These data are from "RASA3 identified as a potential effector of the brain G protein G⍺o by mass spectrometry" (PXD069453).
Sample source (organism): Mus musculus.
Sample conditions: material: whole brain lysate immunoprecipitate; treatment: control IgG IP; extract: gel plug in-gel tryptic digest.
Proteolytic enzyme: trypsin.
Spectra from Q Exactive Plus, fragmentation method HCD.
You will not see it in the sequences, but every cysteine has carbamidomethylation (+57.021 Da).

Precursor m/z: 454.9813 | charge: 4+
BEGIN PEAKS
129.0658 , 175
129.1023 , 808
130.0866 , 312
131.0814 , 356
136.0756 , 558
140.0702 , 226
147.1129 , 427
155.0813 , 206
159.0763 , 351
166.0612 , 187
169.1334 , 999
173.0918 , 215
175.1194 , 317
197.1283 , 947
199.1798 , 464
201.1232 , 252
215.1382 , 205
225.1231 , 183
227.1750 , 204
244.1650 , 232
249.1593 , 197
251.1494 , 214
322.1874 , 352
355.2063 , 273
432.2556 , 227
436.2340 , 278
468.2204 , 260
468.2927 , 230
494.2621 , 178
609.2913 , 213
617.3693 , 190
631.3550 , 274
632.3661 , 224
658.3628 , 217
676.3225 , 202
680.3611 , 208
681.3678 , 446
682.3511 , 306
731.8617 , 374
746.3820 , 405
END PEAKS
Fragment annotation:
147.1129 y1+ +K
494.2621 y4+ +FAE
609.2913 y5+ +D
731.8617 y12++
159.0763 b2+ +AS
129.1023 y1-H2O+
130.0866 y1-NH3+
131.0814 a2+
Likeliest peptide: ASPVVEERPDKDFAEK
Estimated confidence: 90%
Mods: none
Chemical formula: C79H125N21O28
Theoretical neutral mass: 1815.9003 Da
Explained intensity: 23%
Cleavages seen: 5 of 15
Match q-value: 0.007
Residues the ladder does not order: A1-S2, P3-V4, V5-K11, F13-E15